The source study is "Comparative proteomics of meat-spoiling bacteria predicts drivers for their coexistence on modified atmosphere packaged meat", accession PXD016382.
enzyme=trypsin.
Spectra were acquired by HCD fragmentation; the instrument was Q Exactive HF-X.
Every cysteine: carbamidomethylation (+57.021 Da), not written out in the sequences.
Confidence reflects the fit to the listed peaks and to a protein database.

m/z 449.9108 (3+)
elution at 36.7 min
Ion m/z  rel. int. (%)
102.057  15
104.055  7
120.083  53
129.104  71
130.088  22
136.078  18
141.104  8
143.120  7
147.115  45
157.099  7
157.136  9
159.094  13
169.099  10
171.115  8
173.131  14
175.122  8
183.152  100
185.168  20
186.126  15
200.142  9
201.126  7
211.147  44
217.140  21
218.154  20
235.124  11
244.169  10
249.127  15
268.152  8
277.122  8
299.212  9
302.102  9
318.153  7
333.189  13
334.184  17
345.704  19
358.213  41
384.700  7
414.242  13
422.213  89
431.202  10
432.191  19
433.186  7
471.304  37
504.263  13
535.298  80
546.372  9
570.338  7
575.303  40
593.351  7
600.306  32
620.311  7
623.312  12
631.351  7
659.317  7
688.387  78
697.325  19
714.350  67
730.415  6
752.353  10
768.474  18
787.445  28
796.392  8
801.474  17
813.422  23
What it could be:
  KGLDGENVLGM[Oxidation]AK [0.99]
Chemical formula: C56H98N16O20S
Calculated monoisotopic mass: 1346.6864 Da
Matched intensity: 46%
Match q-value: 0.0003
Source protein: Peptide ABC transporter substrate-binding protein (RAK27_15790, A0AAW9JWV7)
Taxon: Carnobacterium maltaromaticum
Measured neutral mass: 1346.711 Da
Residues the ladder does not order: K1-G2, G5-E6, G10-M11
Peaks accounted for:
  147.115 y1
  218.154 y2
  422.213 y4
  535.298 y5
  268.152 y5²⁺
  186.126 b2
  299.212 b3
  414.242 b4
  600.306 b6
  714.350 b7
  813.422 b8
  129.104 y1-H2O
  130.088 y1-NH3
  200.142 y2-H2O
  201.126 y2-NH3
  358.213 y4-CH4SO
  169.099 b2-NH3
  141.104 b3-H2O²⁺
  697.325 b7-NH3
  796.392 b8-NH3
  302.102 DGE internal
  318.153 LGM[Oxidation] internal
  102.057 imm E
  104.055 imm M